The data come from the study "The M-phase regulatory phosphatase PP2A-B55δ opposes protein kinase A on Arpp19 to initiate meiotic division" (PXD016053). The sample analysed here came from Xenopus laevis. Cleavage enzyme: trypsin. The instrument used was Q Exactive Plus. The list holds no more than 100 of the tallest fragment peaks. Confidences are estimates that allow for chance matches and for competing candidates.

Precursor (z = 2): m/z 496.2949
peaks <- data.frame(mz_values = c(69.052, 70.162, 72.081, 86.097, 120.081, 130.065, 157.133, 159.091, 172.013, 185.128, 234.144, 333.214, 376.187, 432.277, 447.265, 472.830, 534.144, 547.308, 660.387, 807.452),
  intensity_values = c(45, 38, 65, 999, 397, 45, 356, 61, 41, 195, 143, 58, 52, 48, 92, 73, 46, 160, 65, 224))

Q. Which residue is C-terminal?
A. Lysine (K).

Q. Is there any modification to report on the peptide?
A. The answer is no.

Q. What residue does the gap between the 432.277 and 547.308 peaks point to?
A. A gap of 115.031 fits aspartate (D), residue mass 115.027.

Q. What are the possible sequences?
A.
1) LAFLDVVSK, probability 0.99

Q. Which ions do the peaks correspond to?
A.
234.144  y2
333.214  y3
432.277  y4
547.308  y5
660.387  y6
807.452  y7
185.128  b2
157.133  a2
376.187  int FLD
72.081  V immonium
86.097  L/I immonium
120.081  F immonium

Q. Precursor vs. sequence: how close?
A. The expected m/z is 496.2948, making the error +0.3 ppm.

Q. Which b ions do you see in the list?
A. b2.

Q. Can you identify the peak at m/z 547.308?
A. m/z 547.308: y5, the last 5 residues (DVVSK), charge 1+.

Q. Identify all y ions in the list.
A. y2, y3, y4, y5, y6 and y7.